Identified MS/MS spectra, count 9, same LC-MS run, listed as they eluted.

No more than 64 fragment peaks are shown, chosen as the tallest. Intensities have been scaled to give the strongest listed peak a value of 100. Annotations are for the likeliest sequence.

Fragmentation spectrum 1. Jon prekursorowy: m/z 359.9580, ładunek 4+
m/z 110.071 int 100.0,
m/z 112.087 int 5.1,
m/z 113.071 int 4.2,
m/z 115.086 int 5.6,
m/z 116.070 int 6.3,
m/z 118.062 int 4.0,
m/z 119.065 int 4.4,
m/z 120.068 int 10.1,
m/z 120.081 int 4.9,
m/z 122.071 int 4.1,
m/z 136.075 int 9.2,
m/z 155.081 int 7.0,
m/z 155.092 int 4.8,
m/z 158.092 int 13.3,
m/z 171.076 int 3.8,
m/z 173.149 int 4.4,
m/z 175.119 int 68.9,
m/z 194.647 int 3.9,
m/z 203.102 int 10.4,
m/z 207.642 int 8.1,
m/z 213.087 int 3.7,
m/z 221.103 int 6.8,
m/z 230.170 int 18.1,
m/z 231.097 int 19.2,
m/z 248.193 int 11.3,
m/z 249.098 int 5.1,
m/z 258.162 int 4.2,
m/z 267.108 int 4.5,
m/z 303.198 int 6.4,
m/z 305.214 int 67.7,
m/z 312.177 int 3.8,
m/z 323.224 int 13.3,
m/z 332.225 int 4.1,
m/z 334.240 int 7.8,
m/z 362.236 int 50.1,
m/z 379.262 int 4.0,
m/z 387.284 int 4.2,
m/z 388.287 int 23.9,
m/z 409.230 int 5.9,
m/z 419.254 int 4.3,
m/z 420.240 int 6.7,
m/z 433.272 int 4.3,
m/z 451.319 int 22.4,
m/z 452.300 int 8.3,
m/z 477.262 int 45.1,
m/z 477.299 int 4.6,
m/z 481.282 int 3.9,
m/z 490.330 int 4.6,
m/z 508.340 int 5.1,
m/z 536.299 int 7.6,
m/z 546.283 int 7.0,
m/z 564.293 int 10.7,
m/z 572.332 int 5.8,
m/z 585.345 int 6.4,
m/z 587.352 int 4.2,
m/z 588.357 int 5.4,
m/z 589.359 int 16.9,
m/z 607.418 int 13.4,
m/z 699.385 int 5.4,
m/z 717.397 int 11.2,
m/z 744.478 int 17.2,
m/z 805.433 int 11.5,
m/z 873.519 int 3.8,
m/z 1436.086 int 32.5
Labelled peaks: y1 +R = 175.12 | y2 +K(+304.21) = 607.42 | y3 +H = 744.48 | y4 +E = 873.52 | b1 +(+304.21)-G = 362.24 | b2 +D = 477.26 | b3 +S = 564.29 | y1-NH3 = 158.09 | b3-H2O = 546.28 | a1 = 334.24 | a3 = 536.30 | int. EH-H2O = 249.10 | int. EH = 267.11 | Imm-H = 110.07 | Imm-R-NH3 = 112.09 | tag ion = 305.21
Candidates:
  (+304.21)-GDSEHK(+304.21)R (prob. 99%)
Share of listed intensity explained: 52%; Source protein: Myosin-9 (Myh9, Q8VDD5); Organism: Mus musculus

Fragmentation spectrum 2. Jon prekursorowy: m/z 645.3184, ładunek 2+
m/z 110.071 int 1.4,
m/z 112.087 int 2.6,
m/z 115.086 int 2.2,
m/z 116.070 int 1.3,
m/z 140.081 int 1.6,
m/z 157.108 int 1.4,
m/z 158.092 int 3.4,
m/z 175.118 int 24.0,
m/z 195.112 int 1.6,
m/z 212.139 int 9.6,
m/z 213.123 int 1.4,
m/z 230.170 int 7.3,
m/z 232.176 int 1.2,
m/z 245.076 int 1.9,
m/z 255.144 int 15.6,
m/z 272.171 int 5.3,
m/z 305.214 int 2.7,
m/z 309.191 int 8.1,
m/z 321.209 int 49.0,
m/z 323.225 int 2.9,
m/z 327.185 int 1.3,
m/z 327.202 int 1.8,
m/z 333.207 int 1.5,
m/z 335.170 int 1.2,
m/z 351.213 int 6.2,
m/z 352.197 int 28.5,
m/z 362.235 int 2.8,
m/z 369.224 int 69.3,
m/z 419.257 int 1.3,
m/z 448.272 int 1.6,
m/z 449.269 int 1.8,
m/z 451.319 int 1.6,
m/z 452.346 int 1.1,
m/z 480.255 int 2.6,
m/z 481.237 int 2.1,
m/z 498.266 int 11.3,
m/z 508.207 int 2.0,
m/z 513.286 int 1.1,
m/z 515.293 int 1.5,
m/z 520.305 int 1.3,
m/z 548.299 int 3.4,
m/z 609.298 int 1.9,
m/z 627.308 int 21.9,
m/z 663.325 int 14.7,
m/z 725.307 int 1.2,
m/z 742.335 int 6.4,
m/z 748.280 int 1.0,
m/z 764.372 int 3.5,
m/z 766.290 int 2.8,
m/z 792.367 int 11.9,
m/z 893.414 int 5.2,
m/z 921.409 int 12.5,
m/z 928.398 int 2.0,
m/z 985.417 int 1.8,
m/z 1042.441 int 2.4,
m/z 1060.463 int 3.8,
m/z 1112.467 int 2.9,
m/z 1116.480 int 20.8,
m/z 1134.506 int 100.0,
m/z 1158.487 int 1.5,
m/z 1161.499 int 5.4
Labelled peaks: y1 +R = 175.12 | y2 +P = 272.17 | y3 +P = 369.22 | y4 +E = 498.27 | y5 +E = 627.31 | y6 +D = 742.34 | y8 +GE = 928.40 | b1 +(+304.21)-G = 362.24 | b2 +G = 419.26 | b3 +E = 548.30 | b4 +D = 663.33 | b5 +E = 792.37 | b6 +E = 921.41 | y1-H2O = 157.11 | y1-NH3 = 158.09 | y2-NH3 = 255.14 | y3-H2O = 351.21 | y3-NH3 = 352.20 | y4-H2O = 480.26 | y4-NH3 = 481.24 | y5-H2O = 609.30 | y6-NH3 = 725.31 | a3 = 520.31 | a5 = 764.37 | a6 = 893.41 | int. PP = 195.11 | int. ED = 245.08 | Imm-R-NH3 = 112.09 | tag ion = 305.21
Candidates:
  (+304.21)-GGEDEEPPR (prob. 99%)
Share of listed intensity explained: 52%; Source protein: Pseudouridylate synthase 1 homolog (Pus1, Q9WU56); Organism: Mus musculus

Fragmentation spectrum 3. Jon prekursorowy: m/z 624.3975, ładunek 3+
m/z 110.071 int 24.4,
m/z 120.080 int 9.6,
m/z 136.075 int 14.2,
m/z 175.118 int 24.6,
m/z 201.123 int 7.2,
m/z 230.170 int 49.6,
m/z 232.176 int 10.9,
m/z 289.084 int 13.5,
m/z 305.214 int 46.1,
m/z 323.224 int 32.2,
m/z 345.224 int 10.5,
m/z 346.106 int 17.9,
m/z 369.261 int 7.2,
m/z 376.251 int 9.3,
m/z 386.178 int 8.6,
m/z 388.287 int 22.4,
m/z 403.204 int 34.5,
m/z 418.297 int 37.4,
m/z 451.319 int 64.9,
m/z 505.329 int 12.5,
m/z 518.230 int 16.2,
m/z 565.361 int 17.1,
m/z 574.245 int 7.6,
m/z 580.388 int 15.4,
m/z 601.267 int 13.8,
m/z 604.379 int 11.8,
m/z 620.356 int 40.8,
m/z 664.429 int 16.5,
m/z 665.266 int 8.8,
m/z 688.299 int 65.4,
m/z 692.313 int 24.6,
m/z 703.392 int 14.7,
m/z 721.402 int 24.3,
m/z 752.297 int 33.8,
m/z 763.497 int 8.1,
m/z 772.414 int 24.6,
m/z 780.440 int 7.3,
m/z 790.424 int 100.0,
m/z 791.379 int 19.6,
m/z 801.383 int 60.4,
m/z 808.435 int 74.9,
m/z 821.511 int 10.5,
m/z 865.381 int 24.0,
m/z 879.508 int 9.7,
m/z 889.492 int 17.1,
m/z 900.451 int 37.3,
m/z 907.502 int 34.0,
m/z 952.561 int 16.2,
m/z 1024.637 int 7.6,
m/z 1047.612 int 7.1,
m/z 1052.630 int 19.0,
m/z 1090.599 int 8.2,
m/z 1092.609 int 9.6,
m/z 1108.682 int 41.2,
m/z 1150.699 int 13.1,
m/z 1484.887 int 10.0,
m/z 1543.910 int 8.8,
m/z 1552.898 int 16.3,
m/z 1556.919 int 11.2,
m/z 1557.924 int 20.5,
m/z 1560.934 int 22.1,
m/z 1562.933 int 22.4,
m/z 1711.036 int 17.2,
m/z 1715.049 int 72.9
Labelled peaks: y1 +K(+304.21) = 451.32 | y2 +N = 565.36 | y3 +V = 664.43 | y4 +V = 763.50 | b1(2+) +(+304.21)-K(+304.21) = 369.26 | b4 +LEE = 1108.68 | b5(2+) +V = 604.38 | tag ion = 305.21
Candidates:
  (+304.21)-K(+304.21)LEEVVNK(+304.21) (prob. 90%)
Share of listed intensity explained: 14%; Source protein: Zinc finger CCCH domain-containing protein 15 (Zc3h15, Q3TIV5); Organism: Mus musculus

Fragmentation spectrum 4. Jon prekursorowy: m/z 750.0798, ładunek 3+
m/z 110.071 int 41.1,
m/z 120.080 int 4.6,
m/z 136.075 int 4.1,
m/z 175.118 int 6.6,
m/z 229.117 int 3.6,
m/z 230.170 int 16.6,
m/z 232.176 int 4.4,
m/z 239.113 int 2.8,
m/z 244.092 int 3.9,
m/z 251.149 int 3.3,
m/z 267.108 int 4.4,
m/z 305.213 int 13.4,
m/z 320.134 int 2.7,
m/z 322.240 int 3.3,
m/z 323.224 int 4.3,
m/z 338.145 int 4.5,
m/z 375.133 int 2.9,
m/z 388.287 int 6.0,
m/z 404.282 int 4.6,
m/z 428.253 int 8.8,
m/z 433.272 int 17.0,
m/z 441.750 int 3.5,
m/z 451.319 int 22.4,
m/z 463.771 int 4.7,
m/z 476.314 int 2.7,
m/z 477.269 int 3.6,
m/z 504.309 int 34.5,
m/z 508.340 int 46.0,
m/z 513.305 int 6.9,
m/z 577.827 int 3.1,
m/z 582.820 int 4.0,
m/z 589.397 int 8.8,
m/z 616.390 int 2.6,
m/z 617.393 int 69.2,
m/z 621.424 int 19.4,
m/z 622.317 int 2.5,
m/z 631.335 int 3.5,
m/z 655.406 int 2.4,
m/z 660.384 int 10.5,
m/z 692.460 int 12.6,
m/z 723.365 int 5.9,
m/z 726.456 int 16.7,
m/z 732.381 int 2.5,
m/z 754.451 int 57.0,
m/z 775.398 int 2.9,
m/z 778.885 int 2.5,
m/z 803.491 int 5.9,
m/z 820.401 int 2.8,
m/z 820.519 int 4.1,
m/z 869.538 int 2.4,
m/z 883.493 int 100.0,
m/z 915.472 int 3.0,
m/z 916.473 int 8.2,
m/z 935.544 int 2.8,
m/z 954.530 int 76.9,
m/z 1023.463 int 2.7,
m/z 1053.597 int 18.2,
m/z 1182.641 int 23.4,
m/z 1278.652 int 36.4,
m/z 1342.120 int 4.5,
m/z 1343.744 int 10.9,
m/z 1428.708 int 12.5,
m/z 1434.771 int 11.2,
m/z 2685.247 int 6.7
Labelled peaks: y1 +K(+304.21) = 451.32 | y2 +G = 508.34 | y3 +I = 621.42 | y4 +A = 692.46 | y5 +Q = 820.52 | y6 +D = 935.54 | b1 +(+304.21)-Q = 433.27 | b2 +A = 504.31 | b3 +L = 617.39 | b4 +H = 754.45 | b5 +E = 883.49 | b6 +A = 954.53 | b7 +V = 1053.60 | b8 +E = 1182.64 | b10 +MD = 1428.71 | b11(2+) +Q = 778.89 | y5-NH3 = 803.49 | b8-H2O(2+) = 582.82 | a2 = 476.31 | a3 = 589.40 | a4 = 726.46 | int. VE = 229.12 | int. HE-CO = 239.11 | int. DQ = 244.09 | int. LH = 251.15 | int. HE = 267.11 | int. HEA-H2O = 320.13 | int. HEA = 338.15 | int. MDQ = 375.13 | Imm-H = 110.07 | tag ion = 305.21
Candidates:
  (+304.21)-QALHEAVEMDQAIGK(+304.21) (prob. 99%)
Share of listed intensity explained: 76%

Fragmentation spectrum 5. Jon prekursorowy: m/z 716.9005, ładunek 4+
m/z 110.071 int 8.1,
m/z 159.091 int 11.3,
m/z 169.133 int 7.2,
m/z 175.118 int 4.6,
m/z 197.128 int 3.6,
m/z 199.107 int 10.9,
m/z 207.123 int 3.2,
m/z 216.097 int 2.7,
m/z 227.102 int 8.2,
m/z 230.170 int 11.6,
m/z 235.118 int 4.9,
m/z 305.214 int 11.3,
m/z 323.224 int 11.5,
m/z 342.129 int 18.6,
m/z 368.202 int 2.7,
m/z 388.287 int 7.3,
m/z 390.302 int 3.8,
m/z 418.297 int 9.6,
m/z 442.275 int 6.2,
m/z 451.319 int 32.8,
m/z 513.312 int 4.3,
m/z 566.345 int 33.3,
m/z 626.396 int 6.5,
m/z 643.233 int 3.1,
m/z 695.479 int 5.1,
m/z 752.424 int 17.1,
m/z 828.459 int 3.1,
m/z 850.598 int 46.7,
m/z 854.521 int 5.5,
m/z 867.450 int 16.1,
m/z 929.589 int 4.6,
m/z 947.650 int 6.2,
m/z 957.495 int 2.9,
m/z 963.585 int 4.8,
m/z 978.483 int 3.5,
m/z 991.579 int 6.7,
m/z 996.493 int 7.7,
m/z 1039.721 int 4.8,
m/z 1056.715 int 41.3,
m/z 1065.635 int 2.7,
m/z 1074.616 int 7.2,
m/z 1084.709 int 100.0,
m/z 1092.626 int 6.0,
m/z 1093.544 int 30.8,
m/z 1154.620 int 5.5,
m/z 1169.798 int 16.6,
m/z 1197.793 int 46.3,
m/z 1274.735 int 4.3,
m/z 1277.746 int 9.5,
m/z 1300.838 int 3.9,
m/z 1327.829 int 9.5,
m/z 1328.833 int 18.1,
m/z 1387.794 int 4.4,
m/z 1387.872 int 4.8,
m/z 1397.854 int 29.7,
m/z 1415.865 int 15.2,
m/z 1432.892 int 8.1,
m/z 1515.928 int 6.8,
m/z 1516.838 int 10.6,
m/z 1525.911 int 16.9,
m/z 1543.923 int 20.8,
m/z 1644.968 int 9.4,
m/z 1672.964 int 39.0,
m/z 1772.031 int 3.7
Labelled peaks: y1 +K(+304.21) = 451.32 | y2 +D = 566.35 | y3 +W = 752.42 | y4 +D = 867.45 | y5 +E = 996.49 | y6 +P = 1093.54 | b1 +(+304.21)-I = 418.30 | b2 +K(+304.21) = 850.60 | b3 +P = 947.65 | b4 +H = 1084.71 | b5 +L = 1197.79 | b6 +M = 1328.83 | b7 +S = 1415.87 | b8 +Q = 1543.92 | b9 +E = 1672.96 | b10 +V = 1772.03 | y3-NH3(2+) = 368.20 | y5-H2O = 978.48 | b7-H2O = 1397.85 | b8-H2O = 1525.91 | a1 = 390.30 | a4 = 1056.72 | a5 = 1169.80 | a6 = 1300.84 | a7 = 1387.87 | a8 = 1515.93 | a9 = 1644.97 | int. VP-CO = 169.13 | int. VP = 197.13 | int. PE-CO = 199.11 | int. PH-CO = 207.12 | int. SQ = 216.10 | int. PE = 227.10 | int. PH = 235.12 | int. PED = 342.13 | int. PEDWD = 643.23 | Imm-H = 110.07 | Imm-W = 159.09 | tag ion = 305.21
Candidates:
  (+304.21)-IK(+304.21)PHLMSQEVPEDWDK(+304.21) (prob. 99%)
Share of listed intensity explained: 81%; Source protein: Protein disulfide-isomerase (P4hb, P09103); Organism: Mus musculus

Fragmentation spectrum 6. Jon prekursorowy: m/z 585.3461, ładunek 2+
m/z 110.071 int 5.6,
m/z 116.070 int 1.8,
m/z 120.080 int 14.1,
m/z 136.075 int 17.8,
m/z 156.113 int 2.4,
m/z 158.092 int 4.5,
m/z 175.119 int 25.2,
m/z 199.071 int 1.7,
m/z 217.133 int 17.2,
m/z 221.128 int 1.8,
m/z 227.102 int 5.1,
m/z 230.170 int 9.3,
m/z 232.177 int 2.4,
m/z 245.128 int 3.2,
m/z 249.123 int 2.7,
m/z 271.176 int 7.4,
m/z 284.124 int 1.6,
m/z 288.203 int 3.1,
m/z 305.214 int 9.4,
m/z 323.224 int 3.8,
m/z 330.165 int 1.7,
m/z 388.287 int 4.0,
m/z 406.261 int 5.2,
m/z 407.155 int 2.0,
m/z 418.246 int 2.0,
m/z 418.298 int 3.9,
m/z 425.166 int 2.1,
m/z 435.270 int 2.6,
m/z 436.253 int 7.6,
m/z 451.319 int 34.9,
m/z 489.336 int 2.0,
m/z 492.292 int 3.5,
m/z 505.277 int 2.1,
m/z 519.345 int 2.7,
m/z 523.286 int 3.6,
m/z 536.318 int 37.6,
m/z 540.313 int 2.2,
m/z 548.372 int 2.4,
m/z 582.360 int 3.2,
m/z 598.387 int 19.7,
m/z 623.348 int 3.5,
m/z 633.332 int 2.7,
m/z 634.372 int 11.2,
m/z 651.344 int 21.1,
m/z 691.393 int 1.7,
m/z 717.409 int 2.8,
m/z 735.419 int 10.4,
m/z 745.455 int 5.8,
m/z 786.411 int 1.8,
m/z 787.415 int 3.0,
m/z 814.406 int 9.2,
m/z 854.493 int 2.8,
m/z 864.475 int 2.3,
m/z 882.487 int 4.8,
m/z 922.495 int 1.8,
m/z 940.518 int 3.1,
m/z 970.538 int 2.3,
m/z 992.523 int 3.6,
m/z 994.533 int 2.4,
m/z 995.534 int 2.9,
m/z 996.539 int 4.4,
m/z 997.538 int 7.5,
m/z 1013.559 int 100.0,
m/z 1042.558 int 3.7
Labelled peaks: y1 +R = 175.12 | y2 +L = 288.20 | y3 +F = 435.27 | y4 +T = 536.32 | y5 +D = 651.34 | b1 +(+304.21)-T = 406.26 | b2 +L = 519.35 | b3 +D = 634.37 | b4 +T = 735.42 | b5 +F = 882.49 | y1-NH3 = 158.09 | y2-NH3 = 271.18 | y3-NH3 = 418.25 | y5-H2O = 633.33 | b4-H2O = 717.41 | b5-H2O = 864.48 | a5 = 854.49 | int. LDT = 330.17 | Imm-F = 120.08 | tag ion = 305.21
Candidates:
  (+304.21)-TLDTFLR (prob. 99%)
Share of listed intensity explained: 35%; Source protein: Transmembrane protein 209 (Tmem209, Q8BRG8); Organism: Mus musculus

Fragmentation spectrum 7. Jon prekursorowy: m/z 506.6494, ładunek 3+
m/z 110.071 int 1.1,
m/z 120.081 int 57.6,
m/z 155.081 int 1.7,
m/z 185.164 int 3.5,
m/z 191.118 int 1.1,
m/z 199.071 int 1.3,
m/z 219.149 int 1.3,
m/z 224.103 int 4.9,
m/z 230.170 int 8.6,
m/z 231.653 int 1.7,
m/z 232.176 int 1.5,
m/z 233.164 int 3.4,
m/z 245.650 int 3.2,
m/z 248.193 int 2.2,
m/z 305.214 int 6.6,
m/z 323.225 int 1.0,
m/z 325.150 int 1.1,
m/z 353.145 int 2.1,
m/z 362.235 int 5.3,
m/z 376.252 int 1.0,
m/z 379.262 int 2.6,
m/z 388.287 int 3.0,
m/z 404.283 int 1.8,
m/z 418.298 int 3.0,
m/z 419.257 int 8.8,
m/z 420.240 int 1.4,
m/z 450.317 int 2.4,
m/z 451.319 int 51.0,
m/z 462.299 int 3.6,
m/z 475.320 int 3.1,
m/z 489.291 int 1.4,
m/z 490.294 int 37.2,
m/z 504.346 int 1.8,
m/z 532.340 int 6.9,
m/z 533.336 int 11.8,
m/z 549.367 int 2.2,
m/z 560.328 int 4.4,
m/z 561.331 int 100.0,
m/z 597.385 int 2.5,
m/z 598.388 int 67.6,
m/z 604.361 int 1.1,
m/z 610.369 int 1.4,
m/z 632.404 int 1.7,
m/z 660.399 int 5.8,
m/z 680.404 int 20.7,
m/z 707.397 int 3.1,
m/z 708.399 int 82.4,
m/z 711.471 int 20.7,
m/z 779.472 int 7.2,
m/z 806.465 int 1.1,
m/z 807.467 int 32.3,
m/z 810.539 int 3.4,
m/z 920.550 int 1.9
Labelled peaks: y1 +K(+304.21) = 451.32 | y2 +F = 598.39 | y3 +I = 711.47 | y4 +V = 810.54 | b1 +(+304.21)-G = 362.24 | b2 +Q = 490.29 | b3 +A = 561.33 | b4 +F = 708.40 | b5 +V = 807.47 | b6 +I = 920.55 | a2 = 462.30 | a3 = 533.34 | a4 = 680.40 | a5 = 779.47 | Imm-F = 120.08 | tag ion = 305.21
Candidates:
  (+304.21)-GQAFVIFK(+304.21) (prob. 99%)
Share of listed intensity explained: 84%

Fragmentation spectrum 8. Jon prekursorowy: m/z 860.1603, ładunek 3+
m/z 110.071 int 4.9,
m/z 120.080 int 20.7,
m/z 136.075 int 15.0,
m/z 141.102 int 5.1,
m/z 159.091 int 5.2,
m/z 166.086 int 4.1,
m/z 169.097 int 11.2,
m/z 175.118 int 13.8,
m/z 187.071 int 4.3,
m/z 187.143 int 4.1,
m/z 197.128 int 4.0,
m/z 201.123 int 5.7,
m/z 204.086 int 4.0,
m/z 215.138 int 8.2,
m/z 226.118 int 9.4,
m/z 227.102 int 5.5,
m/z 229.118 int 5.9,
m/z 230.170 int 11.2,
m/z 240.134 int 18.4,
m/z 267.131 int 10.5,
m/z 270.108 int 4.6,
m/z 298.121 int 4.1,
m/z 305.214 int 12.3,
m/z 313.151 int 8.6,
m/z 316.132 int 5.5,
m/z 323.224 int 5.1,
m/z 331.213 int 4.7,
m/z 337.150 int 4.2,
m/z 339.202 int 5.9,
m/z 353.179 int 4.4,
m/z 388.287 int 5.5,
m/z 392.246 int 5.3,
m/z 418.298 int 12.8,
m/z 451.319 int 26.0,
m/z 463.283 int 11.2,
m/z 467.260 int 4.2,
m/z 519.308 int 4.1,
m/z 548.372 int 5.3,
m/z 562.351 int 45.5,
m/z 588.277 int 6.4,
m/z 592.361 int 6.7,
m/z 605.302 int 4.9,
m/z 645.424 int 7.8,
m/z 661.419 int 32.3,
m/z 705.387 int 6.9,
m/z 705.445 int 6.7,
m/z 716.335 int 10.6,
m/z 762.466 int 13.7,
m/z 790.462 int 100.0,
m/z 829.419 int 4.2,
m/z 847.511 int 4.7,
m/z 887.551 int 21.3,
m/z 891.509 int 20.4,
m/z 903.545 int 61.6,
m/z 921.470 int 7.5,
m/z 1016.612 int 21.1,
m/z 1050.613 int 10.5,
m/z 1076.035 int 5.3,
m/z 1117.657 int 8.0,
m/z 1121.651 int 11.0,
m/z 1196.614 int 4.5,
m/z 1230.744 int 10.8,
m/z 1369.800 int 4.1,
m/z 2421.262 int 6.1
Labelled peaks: y1 +R = 175.12 | y8 = 1016.61 | y9 +T = 1117.66 | y10 +L = 1230.74 | b1 +(+304.21)-L = 418.30 | b3 +SS = 592.36 | b4 +L = 705.45 | b5 +G = 762.47 | b6 +E = 891.51 | Imm-Y = 136.08 | tag ion = 305.21
Candidates:
  (+304.21)-LSSLGEVDATALTPELLLYIR (prob. 90%)
Share of listed intensity explained: 19%; Source protein: Sec1 family domain-containing protein 2 (Scfd2, Q8BTY8); Organism: Mus musculus

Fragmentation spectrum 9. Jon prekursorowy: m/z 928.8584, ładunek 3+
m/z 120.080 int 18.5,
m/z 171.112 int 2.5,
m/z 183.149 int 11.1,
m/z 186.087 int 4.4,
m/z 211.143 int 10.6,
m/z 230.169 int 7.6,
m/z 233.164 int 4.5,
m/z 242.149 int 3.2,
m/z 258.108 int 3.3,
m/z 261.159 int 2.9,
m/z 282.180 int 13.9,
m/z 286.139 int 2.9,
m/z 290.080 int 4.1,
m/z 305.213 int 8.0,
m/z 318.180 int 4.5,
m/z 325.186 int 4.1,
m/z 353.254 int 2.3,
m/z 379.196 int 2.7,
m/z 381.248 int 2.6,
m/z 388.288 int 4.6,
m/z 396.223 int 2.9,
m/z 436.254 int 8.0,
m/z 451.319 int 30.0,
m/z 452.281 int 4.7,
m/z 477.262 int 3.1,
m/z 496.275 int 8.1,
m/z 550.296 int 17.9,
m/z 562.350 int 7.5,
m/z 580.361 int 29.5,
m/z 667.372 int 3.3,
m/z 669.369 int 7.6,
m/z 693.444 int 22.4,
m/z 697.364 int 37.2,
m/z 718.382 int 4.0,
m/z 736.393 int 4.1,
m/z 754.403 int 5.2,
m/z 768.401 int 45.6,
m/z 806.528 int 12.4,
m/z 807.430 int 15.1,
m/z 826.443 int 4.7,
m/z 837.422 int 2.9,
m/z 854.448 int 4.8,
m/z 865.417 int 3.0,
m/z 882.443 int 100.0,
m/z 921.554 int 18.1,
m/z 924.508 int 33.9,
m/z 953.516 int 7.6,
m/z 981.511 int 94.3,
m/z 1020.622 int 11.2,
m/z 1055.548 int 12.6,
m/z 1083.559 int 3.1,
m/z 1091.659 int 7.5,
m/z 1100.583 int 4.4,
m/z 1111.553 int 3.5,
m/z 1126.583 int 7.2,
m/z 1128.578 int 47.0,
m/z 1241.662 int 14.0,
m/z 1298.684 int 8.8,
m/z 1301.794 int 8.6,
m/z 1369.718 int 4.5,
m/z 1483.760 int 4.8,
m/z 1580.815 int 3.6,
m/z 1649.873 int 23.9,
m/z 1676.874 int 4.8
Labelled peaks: y1 +K(+304.21) = 451.32 | y2 +E = 580.36 | y3 +L = 693.44 | y4 +L = 806.53 | y5 +D = 921.55 | y6 +V = 1020.62 | y7 +A = 1091.66 | y9 +PL = 1301.79 | b1 +(+304.21)-M = 436.25 | b2 +N = 550.30 | b3 +F = 697.36 | b4 +A = 768.40 | b5 +N = 882.44 | b6 +V = 981.51 | b7 +F = 1128.58 | b8 +I = 1241.66 | b9 +G = 1298.68 | b10 +A = 1369.72 | b11 +N = 1483.76 | b12 +P = 1580.82 | y2-H2O = 562.35 | b5-NH3 = 865.42 | b7-NH3 = 1111.55 | b13-NH3 = 1676.87 | a3 = 669.37 | a5 = 854.45 | a6 = 953.52 | a7 = 1100.58 | int. IG = 171.11 | int. PL-CO = 183.15 | int. AN = 186.09 | int. PL = 211.14 | int. FI-CO = 233.16 | int. IGA = 242.15 | int. FI = 261.16 | int. PLA = 282.18 | int. AVD = 286.14 | int. FIG = 318.18 | int. NPL = 325.19 | int. PLAV = 381.25 | int. ANPL = 396.22 | int. PLAVD = 496.28 | Imm-F = 120.08 | tag ion = 305.21
Candidates:
  (+304.21)-MNFANVFIGANPLAVDLLEK(+304.21) (prob. 99%)
Share of listed intensity explained: 82%; Source protein: Mitogen-activated protein kinase 14 (Mapk14, P47811); Organism: Mus musculus

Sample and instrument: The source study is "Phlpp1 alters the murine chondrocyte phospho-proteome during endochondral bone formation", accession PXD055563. Organism: Mus musculus. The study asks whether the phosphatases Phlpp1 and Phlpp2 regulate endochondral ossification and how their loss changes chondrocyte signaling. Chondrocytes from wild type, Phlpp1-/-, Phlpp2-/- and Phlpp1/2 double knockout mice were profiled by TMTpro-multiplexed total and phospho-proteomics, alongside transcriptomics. Sample details: material: chondrocytes; extract: total protein (unenriched); fraction: 11. Proteolytic enzyme: trypsin. Which instrument? Orbitrap Fusion Lumos.